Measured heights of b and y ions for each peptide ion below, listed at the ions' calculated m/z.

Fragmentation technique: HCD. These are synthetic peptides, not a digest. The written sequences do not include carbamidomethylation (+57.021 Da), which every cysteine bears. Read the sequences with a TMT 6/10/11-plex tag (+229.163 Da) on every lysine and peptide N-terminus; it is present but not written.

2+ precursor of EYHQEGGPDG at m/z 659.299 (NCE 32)
(288.119 : 0.23)[y3] (345.140 : 0.08)[y4] (458.722 : 0.12)[b5 2+] (487.232 : 0.09)[b6 2+]
(515.743 : 0.12)[b7 2+] (522.276 : 0.08)[b2] (621.783 : 0.16)[b9 2+] (659.335 : 1.00)[b3]
(787.394 : 0.10)[b4] (916.436 : 0.14)[b5] (973.458 : 0.07)[b6] (1030.479 : 0.16)[b7]

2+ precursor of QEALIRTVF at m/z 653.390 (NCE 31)
(166.086 : 0.08)[y1] (265.155 : 0.06)[y2] (358.229 : 0.33)[b1] (470.793 : 0.55)[b6 2+]
(487.271 : 0.42)[b2] (521.316 : 0.31)[b7 2+] (522.303 : 0.12)[y4] (558.308 : 0.31)[b3]
(570.851 : 0.60)[b8 2+] (635.388 : 0.11)[y5] (671.393 : 1.00)[b4] (748.472 : 0.10)[y6]
(784.477 : 0.47)[b5] (819.509 : 0.50)[y7] (948.551 : 0.46)[y8]

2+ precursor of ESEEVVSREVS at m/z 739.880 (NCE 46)
(106.050 : 0.02)[y1] (205.118 : 0.02)[y2] (359.213 : 0.16)[b1] (446.245 : 0.09)[b2]
(490.262 : 0.04)[y4] (573.304 : 0.03)[b8 2+] (575.287 : 0.29)[b3] (577.294 : 0.04)[y5]
(637.825 : 0.01)[b9 2+] (704.330 : 1.00)[b4] (803.398 : 0.44)[b5] (902.467 : 0.10)[b6]
(904.473 : 0.04)[y8] (989.499 : 0.04)[b7] (1033.516 : 0.02)[y9] (1120.548 : 0.06)[y10]

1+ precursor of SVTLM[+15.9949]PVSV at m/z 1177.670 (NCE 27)
(317.202 : 0.03)[b1] (401.239 : 0.10)[y4] (416.271 : 0.14)[b2] (517.318 : 0.20)[b3]
(548.275 : 0.06)[y5] (630.402 : 0.48)[b4] (762.407 : 0.01)[y7] (777.438 : 1.00)[b5]
(861.475 : 0.01)[y8] (874.491 : 0.02)[b6] (973.559 : 0.25)[b7] (1060.591 : 0.13)[b8]

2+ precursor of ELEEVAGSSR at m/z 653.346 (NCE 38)
(175.119 : 0.51)[y1] (262.151 : 0.08)[y2] (349.183 : 0.04)[y3] (359.213 : 0.63)[b1]
(406.204 : 0.13)[y4] (472.297 : 0.26)[b2] (477.242 : 0.15)[y5] (576.310 : 0.39)[y6]
(601.339 : 0.40)[b3] (705.353 : 0.32)[y7] (730.382 : 1.00)[b4] (829.450 : 0.47)[b5]
(834.395 : 0.19)[y8] (900.488 : 0.25)[b6] (947.479 : 0.38)[y9] (957.509 : 0.19)[b7]
(1044.541 : 0.07)[b8]

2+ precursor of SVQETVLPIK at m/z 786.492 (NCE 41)
(317.202 : 0.66)[b1] (376.276 : 0.73)[y1] (416.271 : 0.44)[b2] (489.360 : 0.11)[y2]
(544.329 : 0.36)[b3] (586.413 : 1.00)[y3] (673.372 : 0.54)[b4] (699.497 : 0.22)[y4]
(774.419 : 0.76)[b5] (798.565 : 0.04)[y5] (873.488 : 0.40)[b6] (899.613 : 0.04)[y6]
(986.572 : 0.18)[b7] (1028.655 : 0.02)[y7] (1083.625 : 0.01)[b8] (1156.714 : 0.01)[y8]

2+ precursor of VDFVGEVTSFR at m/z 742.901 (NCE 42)
(175.119 : 0.71)[y1] (322.187 : 0.14)[y2] (329.239 : 0.30)[b1] (409.219 : 0.14)[y3]
(444.266 : 1.00)[b2] (510.267 : 0.09)[y4] (591.334 : 0.48)[b3] (609.336 : 0.28)[y5]
(690.402 : 0.31)[b4] (738.378 : 0.03)[y6] (747.424 : 0.34)[b5] (795.400 : 0.16)[y7]
(876.466 : 0.55)[b6] (894.468 : 0.11)[y8] (975.535 : 0.09)[b7] (1041.536 : 0.46)[y9]
(1076.583 : 0.03)[b8] (1156.563 : 0.14)[y10]

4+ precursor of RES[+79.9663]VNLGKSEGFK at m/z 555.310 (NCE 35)
(193.639 : 0.10)[b1 2+] (258.161 : 0.22)[b2 2+] (262.176 : 0.03)[y2 2+] (341.660 : 0.18)[b3 2+]
(376.276 : 0.78)[y1] (385.238 : 0.09)[y6 3+] (386.271 : 0.05)[b1] (398.724 : 0.04)[y5 2+]
(448.215 : 0.41)[b5 2+] (504.757 : 0.08)[b6 2+] (515.314 : 0.07)[b2] (523.344 : 0.73)[y2]
(546.959 : 0.04)[b10 3+] (577.353 : 0.13)[y6 2+] (580.366 : 0.42)[y3] (605.863 : 1.00)[y7 2+]
(662.405 : 0.64)[y8 2+] (709.408 : 0.14)[y4] (719.427 : 0.46)[y9 2+] (755.413 : 0.09)[b9 2+]
(768.961 : 0.25)[y10 2+] (796.440 : 0.22)[y5]

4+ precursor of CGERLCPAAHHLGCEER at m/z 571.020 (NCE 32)
(175.119 : 0.22)[y1] (304.162 : 0.20)[y2] (366.687 : 0.04)[b4 2+] (390.201 : 0.03)[b1]
(423.229 : 0.02)[b5 2+] (433.204 : 0.02)[y3] (447.222 : 0.02)[b2] (450.703 : 0.31)[y7 2+]
(461.227 : 0.01)[b10 3+] (503.244 : 0.10)[b6 2+] (506.913 : 0.08)[b11 3+] (519.233 : 0.04)[y8 2+]
(544.608 : 0.03)[b12 3+] (551.770 : 0.03)[b7 2+] (563.615 : 0.03)[b13 3+] (587.289 : 0.35)[b8 2+]
(593.235 : 0.05)[y4] (616.959 : 0.02)[b14 3+] (622.807 : 0.69)[b9 2+] (638.796 : 0.05)[y11 2+]
(650.256 : 0.89)[y5] (659.973 : 0.04)[b15 3+] (691.337 : 1.00)[b10 2+] (702.987 : 0.03)[b16 3+]
(718.812 : 0.01)[y12 2+] (759.866 : 0.03)[b11 2+] (763.340 : 0.79)[y6] (900.399 : 0.17)[y7]
(989.456 : 0.03)[b15 2+] (1005.481 : 0.02)[b6] (1037.458 : 0.02)[y8] (1173.571 : 0.03)[b8]
(1244.608 : 0.28)[b9] (1381.667 : 0.02)[b10]

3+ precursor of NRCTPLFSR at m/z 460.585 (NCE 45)
(175.119 : 1.00)[y1] (250.661 : 0.23)[b2 2+] (262.151 : 0.21)[y2] (310.182 : 0.03)[y5 2+]
(330.676 : 0.09)[b3 2+] (344.213 : 0.32)[b1] (381.200 : 0.16)[b4 2+] (409.219 : 0.34)[y3]
(429.726 : 0.04)[b5 2+] (486.268 : 0.06)[b6 2+] (500.314 : 0.18)[b2] (522.303 : 0.31)[y4]
(619.356 : 0.47)[y5] (720.404 : 0.05)[y6] (880.435 : 0.05)[y7] (971.529 : 0.02)[b6]

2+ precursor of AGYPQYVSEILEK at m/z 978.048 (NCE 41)
(301.207 : 0.29)[b1] (358.229 : 0.90)[b2] (376.276 : 0.83)[y1] (505.318 : 0.40)[y2]
(521.292 : 1.00)[b3] (618.402 : 0.35)[y3] (731.486 : 0.09)[y4] (746.403 : 0.44)[b5]
(909.467 : 0.12)[b6] (947.561 : 0.18)[y6] (1008.535 : 0.14)[b7] (1046.630 : 0.12)[y7]
(1224.610 : 0.13)[b9] (1434.804 : 0.16)[y10]